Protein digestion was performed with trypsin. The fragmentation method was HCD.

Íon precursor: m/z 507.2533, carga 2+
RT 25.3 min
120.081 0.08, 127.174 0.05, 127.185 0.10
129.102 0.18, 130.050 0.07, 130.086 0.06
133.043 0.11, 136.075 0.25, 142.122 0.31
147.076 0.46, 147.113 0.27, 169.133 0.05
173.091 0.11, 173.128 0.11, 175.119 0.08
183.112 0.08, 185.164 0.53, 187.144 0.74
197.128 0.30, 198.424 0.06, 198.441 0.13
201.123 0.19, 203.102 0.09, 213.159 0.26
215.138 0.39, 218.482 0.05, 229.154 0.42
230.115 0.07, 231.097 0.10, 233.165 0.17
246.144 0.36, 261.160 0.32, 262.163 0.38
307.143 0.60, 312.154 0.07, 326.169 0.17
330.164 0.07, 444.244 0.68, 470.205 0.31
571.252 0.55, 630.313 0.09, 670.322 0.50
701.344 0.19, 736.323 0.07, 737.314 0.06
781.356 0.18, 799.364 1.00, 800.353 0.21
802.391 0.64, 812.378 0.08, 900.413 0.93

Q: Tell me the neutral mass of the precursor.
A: Evaluating 2 × (m/z − 1.00728) gives 1012.492 Da.

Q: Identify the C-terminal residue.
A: K, lysine.

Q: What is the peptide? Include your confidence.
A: ITEVTYC(cam)K (confidence 99%)

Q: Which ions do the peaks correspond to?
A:
129.102,y1-H2O
130.086,y1-NH3
133.043,C(cam) immonium
136.075,Y immonium
147.113,y1
173.128,internal VT-CO
183.112,internal VT-H2O
187.144,a2
197.128,b2-H2O
201.123,internal VT
203.102,internal TE-CO
215.138,b2
231.097,internal TE
307.143,y2
312.154,internal TEV-H2O
326.169,b3-H2O
330.164,internal TEV
470.205,y3
571.252,y4
670.322,y5
781.356,y6-H2O
799.364,y6
900.413,y7